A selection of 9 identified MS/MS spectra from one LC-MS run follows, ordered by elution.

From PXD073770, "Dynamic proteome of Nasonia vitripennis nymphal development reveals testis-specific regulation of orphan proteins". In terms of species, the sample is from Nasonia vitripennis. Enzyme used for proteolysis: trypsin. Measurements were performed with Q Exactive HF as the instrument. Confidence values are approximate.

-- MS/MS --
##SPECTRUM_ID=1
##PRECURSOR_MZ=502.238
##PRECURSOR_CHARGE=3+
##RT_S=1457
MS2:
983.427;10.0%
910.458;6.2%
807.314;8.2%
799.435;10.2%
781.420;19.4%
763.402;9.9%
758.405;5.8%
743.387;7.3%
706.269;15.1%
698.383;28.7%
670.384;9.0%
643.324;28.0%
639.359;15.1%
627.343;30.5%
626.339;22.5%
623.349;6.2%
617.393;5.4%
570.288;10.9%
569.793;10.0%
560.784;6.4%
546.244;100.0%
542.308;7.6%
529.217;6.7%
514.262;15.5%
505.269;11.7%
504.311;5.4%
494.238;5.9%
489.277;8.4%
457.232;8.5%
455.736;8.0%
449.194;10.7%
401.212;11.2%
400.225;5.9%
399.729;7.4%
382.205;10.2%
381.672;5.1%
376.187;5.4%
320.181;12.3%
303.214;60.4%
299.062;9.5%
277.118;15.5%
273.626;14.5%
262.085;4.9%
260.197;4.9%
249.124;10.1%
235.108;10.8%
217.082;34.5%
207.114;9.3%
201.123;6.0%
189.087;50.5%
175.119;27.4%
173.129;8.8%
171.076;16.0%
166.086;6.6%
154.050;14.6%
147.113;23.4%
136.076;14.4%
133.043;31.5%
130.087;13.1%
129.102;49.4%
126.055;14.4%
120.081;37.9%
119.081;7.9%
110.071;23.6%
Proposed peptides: {"LRDELATC[Carbamidomethyl]PNC[Carbamidomethyl]R": 0.99}
Modifications: carbamidomethylation on C8 and carbamidomethylation on C11
Calculated mass: 1503.6922 Da
Cleavages seen: 7 of 11
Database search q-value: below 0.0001
Protein match: RING-type domain-containing protein (100123136, A0A7M7GBP8)
Measured neutral mass: 1503.692 Da
Interpreted peaks: 133.04: immonium C(cam), 175.12: y(1), 249.12: b(4)-17^2+, 273.63: y(4)^2+, 400.23: b(7)^2+, 449.19: y(3), 514.26: b(4), 529.22: y(4)-17, 546.24: y(4), 627.34: b(5), 670.38: a(6), 698.38: b(6), 706.27: y(5), 781.42: b(7)-18, 799.44: b(7), 807.31: y(6)

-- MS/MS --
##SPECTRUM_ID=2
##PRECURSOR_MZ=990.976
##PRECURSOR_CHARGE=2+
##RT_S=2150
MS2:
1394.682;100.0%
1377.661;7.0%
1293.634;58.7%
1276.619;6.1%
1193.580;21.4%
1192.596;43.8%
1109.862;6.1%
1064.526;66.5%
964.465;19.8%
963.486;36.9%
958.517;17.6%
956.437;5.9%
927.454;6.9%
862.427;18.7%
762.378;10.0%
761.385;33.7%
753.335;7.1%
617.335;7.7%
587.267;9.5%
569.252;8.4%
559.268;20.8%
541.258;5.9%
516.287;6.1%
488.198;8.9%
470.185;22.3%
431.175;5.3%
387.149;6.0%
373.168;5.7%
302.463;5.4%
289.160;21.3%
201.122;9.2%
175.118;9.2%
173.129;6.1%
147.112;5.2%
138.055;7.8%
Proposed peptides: {"SLDDGVTTQTTTGSTQVNR": 0.99}
Modifications: none
Calculated mass: 1979.9396 Da
Cleavages seen: 14 of 18
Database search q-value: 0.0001
Measured neutral mass: 1979.937 Da
Interpreted peaks: 173.13: a(2), 175.12: y(1), 201.12: b(2), 289.16: y(2), 373.17: int. DGVT, 387.15: int. DDGV, 431.18: b(4), 470.19: b(5)-18, 488.20: b(5), 516.29: y(4), 559.27: a(6), 569.25: b(6)-18, 587.27: b(6), 617.34: y(5), 761.39: y(7), 862.43: y(8), 963.49: y(9), 1064.53: y(10), 1192.60: y(11), 1276.62: y(12)-17, 1293.63: y(12), 1377.66: y(13)-17, 1394.68: y(13)

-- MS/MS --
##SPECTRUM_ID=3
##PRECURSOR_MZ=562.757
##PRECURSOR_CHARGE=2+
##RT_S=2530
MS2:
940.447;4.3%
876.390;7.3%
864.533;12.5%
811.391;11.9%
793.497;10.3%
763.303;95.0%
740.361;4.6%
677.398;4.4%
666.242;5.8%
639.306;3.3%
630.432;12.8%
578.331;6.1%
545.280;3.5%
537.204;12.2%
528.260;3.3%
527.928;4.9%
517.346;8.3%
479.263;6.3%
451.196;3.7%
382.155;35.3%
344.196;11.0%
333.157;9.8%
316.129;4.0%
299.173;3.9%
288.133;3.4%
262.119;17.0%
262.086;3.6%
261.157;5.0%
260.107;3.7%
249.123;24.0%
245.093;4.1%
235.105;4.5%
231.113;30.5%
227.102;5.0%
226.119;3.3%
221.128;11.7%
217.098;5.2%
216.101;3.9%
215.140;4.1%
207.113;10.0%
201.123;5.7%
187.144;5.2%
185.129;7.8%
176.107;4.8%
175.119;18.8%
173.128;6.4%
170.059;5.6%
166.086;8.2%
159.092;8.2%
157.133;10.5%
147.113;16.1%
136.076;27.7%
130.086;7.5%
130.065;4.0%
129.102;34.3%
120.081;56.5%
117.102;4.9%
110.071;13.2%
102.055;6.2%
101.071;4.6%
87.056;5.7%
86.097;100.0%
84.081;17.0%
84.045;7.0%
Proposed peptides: {"FTIPESC[Carbamidomethyl]DR": 0.99}
Modifications: carbamidomethylation on C7
Calculated mass: 1123.4968 Da
Cleavages seen: 4 of 8
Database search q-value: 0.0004
Measured neutral mass: 1123.499 Da
Interpreted peaks: 84.05: immonium E-18, 86.10: immonium L/I, 102.06: immonium E, 120.08: immonium F, 175.12: y(1), 187.14: int. TI-28, 215.14: int. TI, 221.13: a(2), 227.10: int. PE, 231.11: b(2)-18, 249.12: b(2), 344.20: b(3)-18, 382.16: y(6)^2+, 537.20: y(4), 763.30: y(6), 876.39: y(7)
Likely co-fragmented peptide: FNAYITLRK/2 at m/z 563.32, with 147.11: y(1), 262.12: b(2), 333.16: b(3), 517.35: y(4), 630.43: y(5), 793.50: y(6), 864.53: y(7)

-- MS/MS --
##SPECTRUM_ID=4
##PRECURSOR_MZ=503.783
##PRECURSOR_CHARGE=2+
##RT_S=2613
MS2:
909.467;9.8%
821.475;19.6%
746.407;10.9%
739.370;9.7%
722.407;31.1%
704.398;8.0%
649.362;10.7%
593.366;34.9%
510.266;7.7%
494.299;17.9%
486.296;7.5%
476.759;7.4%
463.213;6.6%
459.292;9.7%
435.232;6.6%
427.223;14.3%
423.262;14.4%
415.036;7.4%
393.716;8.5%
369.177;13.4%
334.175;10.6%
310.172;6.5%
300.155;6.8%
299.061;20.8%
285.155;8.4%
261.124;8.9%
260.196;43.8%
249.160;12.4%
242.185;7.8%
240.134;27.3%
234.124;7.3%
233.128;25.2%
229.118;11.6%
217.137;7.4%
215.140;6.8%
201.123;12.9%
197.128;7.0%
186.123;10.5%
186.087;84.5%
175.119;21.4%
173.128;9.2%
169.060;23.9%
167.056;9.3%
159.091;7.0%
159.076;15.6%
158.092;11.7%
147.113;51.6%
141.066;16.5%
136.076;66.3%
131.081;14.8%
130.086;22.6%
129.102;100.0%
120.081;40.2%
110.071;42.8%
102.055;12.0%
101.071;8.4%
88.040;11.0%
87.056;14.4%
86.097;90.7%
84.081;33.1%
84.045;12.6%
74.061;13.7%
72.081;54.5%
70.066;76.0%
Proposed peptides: {"ANVEVAYLK": 0.99}
Modifications: none
Calculated mass: 1005.5495 Da
Cleavages seen: 7 of 8
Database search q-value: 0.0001
Measured neutral mass: 1005.551 Da
Interpreted peaks: 72.08: immonium V, 84.05: immonium E-18, 84.08: immonium K-17, 86.10: immonium L/I, 87.06: immonium N, 102.06: immonium E, 129.10: y(1)-18, 130.09: y(1)-17, 136.08: immonium Y, 147.11: y(1), 158.09: a(2), 169.06: b(2)-17, 186.09: b(2), 201.12: int. VE-28, 229.12: int. VE, 242.19: y(2)-18, 260.20: y(2), 285.16: b(3), 300.16: int. EVA, 334.18: int. VAY, 423.26: y(3), 494.30: y(4), 593.37: y(5), 704.40: y(6)-18, 722.41: y(6), 821.48: y(7)

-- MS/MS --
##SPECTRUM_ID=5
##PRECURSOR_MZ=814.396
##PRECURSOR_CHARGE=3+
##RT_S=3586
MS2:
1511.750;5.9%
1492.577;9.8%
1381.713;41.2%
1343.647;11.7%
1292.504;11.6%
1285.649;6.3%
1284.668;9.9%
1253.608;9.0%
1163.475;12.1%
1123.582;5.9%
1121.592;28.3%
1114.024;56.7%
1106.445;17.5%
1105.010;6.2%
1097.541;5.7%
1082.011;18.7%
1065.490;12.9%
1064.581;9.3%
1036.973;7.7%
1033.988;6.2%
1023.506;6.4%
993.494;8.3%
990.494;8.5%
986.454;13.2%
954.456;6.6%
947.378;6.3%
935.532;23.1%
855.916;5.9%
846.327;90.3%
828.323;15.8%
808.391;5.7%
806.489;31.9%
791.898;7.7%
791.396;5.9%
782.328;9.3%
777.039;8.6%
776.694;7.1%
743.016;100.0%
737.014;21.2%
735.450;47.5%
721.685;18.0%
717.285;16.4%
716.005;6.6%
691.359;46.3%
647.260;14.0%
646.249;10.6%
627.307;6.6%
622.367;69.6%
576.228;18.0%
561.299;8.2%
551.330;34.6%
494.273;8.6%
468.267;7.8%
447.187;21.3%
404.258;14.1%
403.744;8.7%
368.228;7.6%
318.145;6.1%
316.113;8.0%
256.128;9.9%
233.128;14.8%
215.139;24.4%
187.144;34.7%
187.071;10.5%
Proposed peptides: {"ITPGTGGM[Oxidation]EAEPYGEEALAFTRK": 0.99}
Modifications: oxidation on M8
Calculated mass: 2440.1580 Da
Cleavages seen: 17 of 22
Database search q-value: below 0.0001
Measured neutral mass: 2440.166 Da
Interpreted peaks: 187.07: int. GE, 187.14: a(2), 215.14: b(2), 256.13: int. TPG, 316.11: int. GEE, 318.15: int. PYG, 368.23: y(6)^2+, 403.74: y(7)^2+, 404.26: y(3), 447.19: int. EPYG, 468.27: y(8)^2+, 551.33: y(4), 561.30: y(10)^2+, 576.23: int. PYGEE, 622.37: y(5), 691.36: y(12)^2+, 735.45: y(6), 743.02: y(21)^3+, 776.69: y(22)^3+, 791.40: y(14)^2+, 791.90: y(14)^2+ M+1, 806.49: y(7), 808.39: precursor-18^3+, 855.92: y(15)^2+, 935.53: y(8), 954.46: y(18)-64^2+, 986.45: y(18)^2+, 1036.97: y(19)^2+, 1064.58: y(9), 1065.49: y(20)^2+, 1105.01: y(21)-18^2+, 1114.02: y(21)^2+, 1121.59: y(10), 1284.67: y(11), 1381.71: y(12)

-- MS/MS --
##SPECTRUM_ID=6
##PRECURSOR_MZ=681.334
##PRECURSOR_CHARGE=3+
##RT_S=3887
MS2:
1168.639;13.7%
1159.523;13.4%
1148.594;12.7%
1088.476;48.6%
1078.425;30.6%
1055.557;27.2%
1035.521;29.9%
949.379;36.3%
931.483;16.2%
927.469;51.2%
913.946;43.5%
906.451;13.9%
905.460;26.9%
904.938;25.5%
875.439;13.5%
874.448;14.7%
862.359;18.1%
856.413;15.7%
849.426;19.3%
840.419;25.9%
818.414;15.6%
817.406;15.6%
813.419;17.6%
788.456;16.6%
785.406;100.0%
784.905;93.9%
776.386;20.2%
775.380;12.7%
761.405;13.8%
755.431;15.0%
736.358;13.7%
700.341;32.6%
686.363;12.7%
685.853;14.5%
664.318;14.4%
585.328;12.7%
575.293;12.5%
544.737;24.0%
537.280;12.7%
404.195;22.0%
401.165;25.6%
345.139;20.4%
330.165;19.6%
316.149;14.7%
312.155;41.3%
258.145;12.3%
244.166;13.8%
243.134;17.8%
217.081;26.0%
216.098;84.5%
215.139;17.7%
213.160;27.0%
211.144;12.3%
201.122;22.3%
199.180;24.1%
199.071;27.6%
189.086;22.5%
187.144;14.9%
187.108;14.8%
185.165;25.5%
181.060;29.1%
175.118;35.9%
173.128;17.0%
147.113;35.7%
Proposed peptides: {"SQEEPTSDIKNLYNTFR": 0.99}
Modifications: none
Calculated mass: 2040.9752 Da
Cleavages seen: 11 of 16
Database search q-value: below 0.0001
Protein match: G domain-containing protein (107980959, A0A7M7J2Y3)
Measured neutral mass: 2040.980 Da
Interpreted peaks: 175.12: y(1), 199.07: b(2)-17, 216.10: b(2), 316.15: int. SDI, 345.14: b(3), 401.17: int. PTSD, 537.28: y(4), 685.85: y(11)^2+, 700.34: y(5), 776.39: y(13)-17^2+, 784.91: y(13)^2+, 785.41: y(13)^2+ M+1, 813.42: y(6), 840.42: y(14)-18^2+, 849.43: y(14)^2+, 904.94: y(15)-18^2+, 913.95: y(15)^2+, 927.47: y(7), 1055.56: y(8), 1168.64: y(9)

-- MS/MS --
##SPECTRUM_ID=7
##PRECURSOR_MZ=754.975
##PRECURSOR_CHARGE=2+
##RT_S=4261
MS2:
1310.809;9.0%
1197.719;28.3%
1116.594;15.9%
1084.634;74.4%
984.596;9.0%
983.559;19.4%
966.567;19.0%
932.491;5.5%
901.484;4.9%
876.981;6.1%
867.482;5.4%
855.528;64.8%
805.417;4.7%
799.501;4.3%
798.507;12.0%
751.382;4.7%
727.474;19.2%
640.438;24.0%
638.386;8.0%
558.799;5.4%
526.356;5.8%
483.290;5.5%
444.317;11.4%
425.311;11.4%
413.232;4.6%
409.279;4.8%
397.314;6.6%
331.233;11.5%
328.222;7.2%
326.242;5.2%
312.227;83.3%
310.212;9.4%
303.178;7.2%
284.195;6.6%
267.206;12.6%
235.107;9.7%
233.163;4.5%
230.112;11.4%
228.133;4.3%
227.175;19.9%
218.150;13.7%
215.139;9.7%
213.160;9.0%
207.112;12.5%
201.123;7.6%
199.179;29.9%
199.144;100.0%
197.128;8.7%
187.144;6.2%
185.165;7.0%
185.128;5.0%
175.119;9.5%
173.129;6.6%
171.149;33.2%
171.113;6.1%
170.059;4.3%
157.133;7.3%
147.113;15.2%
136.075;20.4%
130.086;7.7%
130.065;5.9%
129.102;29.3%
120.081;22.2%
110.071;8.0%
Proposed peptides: {"VVIITQGASPVLLAK": 0.99}
Modifications: none
Calculated mass: 1507.9338 Da
Cleavages seen: 13 of 14
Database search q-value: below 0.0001
Measured neutral mass: 1507.935 Da
Interpreted peaks: 129.10: y(1)-18, 130.09: y(1)-17, 147.11: y(1), 157.13: int. LA-28, 171.15: a(2), 185.13: int. LA, 185.17: int. VI-28, 187.14: int. IT-28, 197.13: int. PV, 199.14: b(2), 199.18: int. II-28, 201.12: y(2)-17, 213.16: int. VI, 215.14: int. IT, 218.15: y(2), 227.18: int. II, 230.11: int. TQ, 310.21: int. PVL, 312.23: b(3), 326.24: int. VII, 328.22: int. IIT, 331.23: y(3), 397.31: a(4), 425.31: b(4), 444.32: y(4), 483.29: y(10)-18^2+, 526.36: b(5), 640.44: y(6), 727.47: y(7), 798.51: y(8), 855.53: y(9), 966.57: b(10), 1084.63: y(11), 1197.72: y(12), 1310.81: y(13)

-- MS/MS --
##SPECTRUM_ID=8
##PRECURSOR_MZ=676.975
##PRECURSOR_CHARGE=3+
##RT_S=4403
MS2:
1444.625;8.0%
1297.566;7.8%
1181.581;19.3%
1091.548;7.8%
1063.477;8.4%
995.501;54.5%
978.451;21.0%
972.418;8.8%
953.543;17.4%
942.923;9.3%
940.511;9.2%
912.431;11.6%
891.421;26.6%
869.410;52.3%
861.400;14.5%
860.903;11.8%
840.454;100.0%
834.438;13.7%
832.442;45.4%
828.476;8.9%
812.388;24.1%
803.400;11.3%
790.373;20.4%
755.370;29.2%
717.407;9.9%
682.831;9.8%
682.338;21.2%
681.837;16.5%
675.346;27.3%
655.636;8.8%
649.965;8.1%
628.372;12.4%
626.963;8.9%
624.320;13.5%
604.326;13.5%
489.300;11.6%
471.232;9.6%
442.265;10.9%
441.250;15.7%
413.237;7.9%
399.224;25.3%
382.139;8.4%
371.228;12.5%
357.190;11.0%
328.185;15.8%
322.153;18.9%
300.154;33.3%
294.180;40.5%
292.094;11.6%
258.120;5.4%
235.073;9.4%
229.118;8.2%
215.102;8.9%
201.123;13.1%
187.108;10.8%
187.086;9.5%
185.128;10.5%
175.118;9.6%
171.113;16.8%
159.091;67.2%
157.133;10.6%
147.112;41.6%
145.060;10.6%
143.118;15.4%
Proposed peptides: {"SGM[Oxidation]NNFDRLSTDSFFFK": 0.99}
Modifications: oxidation on M3
Calculated mass: 2027.9047 Da
Cleavages seen: 14 of 16
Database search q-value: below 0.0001
Protein match: Uncharacterized protein (A0A7M7IX93)
Measured neutral mass: 2027.903 Da
Interpreted peaks: 145.06: b(2), 147.11: y(1), 292.09: b(3), 294.18: y(2), 441.25: y(3), 624.32: y(10)^2+, 655.64: precursor-64^3+, 675.35: y(5), 681.84: y(11)^2+, 682.34: y(11)^2+ M+1, 755.37: y(12)^2+, 790.37: y(6), 812.39: y(13)^2+, 860.90: y(14)-17^2+, 861.40: y(14)-17^2+ M+1, 869.41: y(14)^2+, 891.42: y(7), 942.92: y(15)^2+, 978.45: y(8), 1091.55: y(9)
Likely co-fragmented peptide: VAWYDIDTLQK/2 at m/z 676.35, with 171.11: b(2), 357.19: b(3), 489.30: y(4), 604.33: y(5), 717.41: y(6), 832.44: y(7), 995.50: y(8), 1181.58: y(9)

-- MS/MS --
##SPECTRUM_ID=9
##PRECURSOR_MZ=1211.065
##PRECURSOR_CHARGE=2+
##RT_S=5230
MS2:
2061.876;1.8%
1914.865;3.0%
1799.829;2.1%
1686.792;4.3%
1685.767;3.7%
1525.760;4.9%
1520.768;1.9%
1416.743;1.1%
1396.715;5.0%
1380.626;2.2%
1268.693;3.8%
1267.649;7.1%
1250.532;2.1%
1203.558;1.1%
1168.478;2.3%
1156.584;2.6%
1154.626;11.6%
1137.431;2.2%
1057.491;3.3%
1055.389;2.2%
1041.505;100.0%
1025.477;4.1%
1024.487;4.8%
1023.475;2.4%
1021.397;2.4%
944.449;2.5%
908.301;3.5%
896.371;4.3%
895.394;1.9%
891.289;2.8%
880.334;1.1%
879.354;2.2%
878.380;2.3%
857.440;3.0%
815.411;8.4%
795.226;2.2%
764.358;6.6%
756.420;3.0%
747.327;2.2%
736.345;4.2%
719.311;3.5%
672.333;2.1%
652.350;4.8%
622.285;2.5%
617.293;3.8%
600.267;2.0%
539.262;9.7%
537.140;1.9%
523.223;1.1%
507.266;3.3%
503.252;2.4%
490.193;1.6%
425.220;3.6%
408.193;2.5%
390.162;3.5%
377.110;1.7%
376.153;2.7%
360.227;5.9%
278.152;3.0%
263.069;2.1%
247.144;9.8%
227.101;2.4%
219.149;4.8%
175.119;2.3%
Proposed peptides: {"VFIM[Oxidation]DNC[Carbamidomethyl]EELIPEYLNFMK": 0.99}
Modifications: oxidation on M4 and carbamidomethylation on C7
Calculated mass: 2420.1102 Da
Cleavages seen: 14 of 18
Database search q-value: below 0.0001
Protein match: Heat shock protein 83 (A0A7M7GKI1)
Measured neutral mass: 2420.115 Da
Interpreted peaks: 219.15: a(2), 227.10: int. PE, 247.14: b(2), 263.07: int. M[Oxidation]D, 278.15: y(2), 360.23: b(3), 376.15: int. IM[Oxidation]D, 377.11: int. M[Oxidation]DN, 390.16: int. PEY, 408.19: y(3)-17, 425.22: y(3), 490.19: int. IM[Oxidation]DN, 503.25: int. IPEY, 507.27: b(4), 523.22: int. FIM[Oxidation]D, 537.14: int. M[Oxidation]DNC[Carbamidomethyl], 539.26: y(4), 617.29: int. PEYLN, 622.29: b(5), 652.35: y(5), 672.33: b(6)-64, 719.31: b(6)-17, 764.36: int. PEYLNF, 815.41: y(6), 896.37: b(7), 944.45: y(7), 1024.49: y(8)-17, 1041.51: y(8), 1137.43: b(9)-17, 1380.63: b(11), 1396.72: y(11), 1525.76: y(12), 1685.77: y(13), 1799.83: y(14), 1914.87: y(15), 2061.88: y(16)